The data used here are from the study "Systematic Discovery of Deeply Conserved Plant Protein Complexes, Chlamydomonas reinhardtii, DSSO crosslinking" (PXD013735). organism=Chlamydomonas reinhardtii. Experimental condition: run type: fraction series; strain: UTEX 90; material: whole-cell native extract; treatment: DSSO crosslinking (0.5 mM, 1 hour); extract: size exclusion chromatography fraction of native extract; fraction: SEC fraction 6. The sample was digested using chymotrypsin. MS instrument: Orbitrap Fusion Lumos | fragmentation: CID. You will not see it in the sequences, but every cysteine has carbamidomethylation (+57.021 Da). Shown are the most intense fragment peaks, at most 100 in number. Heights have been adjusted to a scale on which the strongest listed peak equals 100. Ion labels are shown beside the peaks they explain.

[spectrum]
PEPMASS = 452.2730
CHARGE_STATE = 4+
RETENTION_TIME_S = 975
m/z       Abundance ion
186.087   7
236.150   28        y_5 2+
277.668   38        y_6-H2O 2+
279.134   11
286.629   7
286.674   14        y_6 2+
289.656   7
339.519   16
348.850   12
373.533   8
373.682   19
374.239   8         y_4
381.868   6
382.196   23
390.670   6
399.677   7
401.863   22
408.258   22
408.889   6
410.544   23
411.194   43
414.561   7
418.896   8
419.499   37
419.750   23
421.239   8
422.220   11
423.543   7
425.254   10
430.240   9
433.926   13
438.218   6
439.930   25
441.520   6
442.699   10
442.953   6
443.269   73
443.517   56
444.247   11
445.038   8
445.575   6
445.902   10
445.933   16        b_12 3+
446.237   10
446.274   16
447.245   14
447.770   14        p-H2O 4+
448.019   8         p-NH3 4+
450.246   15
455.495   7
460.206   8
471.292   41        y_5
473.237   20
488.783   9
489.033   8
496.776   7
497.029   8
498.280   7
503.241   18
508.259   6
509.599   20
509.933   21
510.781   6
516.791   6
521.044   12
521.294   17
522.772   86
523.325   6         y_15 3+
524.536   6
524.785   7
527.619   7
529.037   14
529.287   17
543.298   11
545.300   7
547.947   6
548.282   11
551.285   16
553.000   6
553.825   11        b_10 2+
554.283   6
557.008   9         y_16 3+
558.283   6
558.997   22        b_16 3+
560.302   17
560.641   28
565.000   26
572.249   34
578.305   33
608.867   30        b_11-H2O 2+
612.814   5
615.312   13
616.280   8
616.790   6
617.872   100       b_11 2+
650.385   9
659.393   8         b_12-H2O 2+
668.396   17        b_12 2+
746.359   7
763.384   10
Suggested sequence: HTKSNAVRIVKTPGGKL (0.90)
Mods: none
Mass error: -0.4 ppm
Intensity explained: 23%
Backbone bonds with an ion: 7 of 16
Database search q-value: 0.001
Organism: Chlamydomonas reinhardtii